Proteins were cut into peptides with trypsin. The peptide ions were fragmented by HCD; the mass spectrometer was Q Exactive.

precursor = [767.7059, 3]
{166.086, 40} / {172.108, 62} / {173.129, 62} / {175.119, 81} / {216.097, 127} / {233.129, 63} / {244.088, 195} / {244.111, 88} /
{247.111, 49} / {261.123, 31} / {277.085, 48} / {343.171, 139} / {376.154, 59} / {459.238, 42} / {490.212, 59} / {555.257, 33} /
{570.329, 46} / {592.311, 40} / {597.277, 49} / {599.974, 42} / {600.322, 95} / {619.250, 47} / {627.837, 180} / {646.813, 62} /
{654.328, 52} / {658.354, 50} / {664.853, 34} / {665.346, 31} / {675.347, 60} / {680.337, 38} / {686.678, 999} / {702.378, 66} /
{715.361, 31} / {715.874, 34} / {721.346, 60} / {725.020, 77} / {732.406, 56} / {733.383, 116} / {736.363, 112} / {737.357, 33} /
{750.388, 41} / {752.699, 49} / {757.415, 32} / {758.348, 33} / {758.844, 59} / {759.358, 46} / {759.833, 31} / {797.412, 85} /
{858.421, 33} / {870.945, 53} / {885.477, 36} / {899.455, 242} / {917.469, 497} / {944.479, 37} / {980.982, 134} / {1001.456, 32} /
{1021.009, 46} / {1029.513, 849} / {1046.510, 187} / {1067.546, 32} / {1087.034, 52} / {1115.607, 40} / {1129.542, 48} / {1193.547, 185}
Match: [+57.0215]-ADPYGFQHEVRPDNSSVVAR
Chance of being right: 75%
Close rivals: AD[+57.0215]PYGFQHEVRPDNSSVVAR, probability 5%; something unlisted, probability 20%
Measured neutral mass: 2300.096 Da
Annotated peaks for the first candidate:
{166.086, 40} (?) / {172.108, 62} (?) / {173.129, 62} (?) / {175.119, 81} (y_1) / {216.097, 127} (a_2) / {233.129, 63} (?) / {244.088, 195} (?) / {244.111, 88} (?) /
{247.111, 49} (?) / {261.123, 31} (?) / {277.085, 48} (?) / {343.171, 139} (?) / {376.154, 59} (?) / {459.238, 42} (?) / {490.212, 59} (?) / {555.257, 33} (?) /
{570.329, 46} (?) / {592.311, 40} (?) / {597.277, 49} (?) / {599.974, 42} (?) / {600.322, 95} (y_11++) / {619.250, 47} (?) / {627.837, 180} (?) / {646.813, 62} (?) /
{654.328, 52} (y_17+++) / {658.354, 50} (?) / {664.853, 34} (y_12++) / {665.346, 31} (?) / {675.347, 60} (?) / {680.337, 38} (?) / {686.678, 999} (y_18+++) / {702.378, 66} (?) /
{715.361, 31} (?) / {715.874, 34} (?) / {721.346, 60} (?) / {725.020, 77} (y_19+++) / {732.406, 56} (y_7) / {733.383, 116} (y_13++) / {736.363, 112} (?) / {737.357, 33} (?) /
{750.388, 41} (?) / {752.699, 49} (?) / {757.415, 32} (?) / {758.348, 33} (?) / {758.844, 59} (?) / {759.358, 46} (?) / {759.833, 31} (?) / {797.412, 85} (y_14++) /
{858.421, 33} (?) / {870.945, 53} (y_15++) / {885.477, 36} (?) / {899.455, 242} (y_16++) / {917.469, 497} (?) / {944.479, 37} (y_9) / {980.982, 134} (y_17++) / {1001.456, 32} (?) /
{1021.009, 46} (y_18-NH3++) / {1029.513, 849} (y_18++) / {1046.510, 187} (?) / {1067.546, 32} (?) / {1087.034, 52} (y_19++) / {1115.607, 40} (?) / {1129.542, 48} (?) / {1193.547, 185} (?)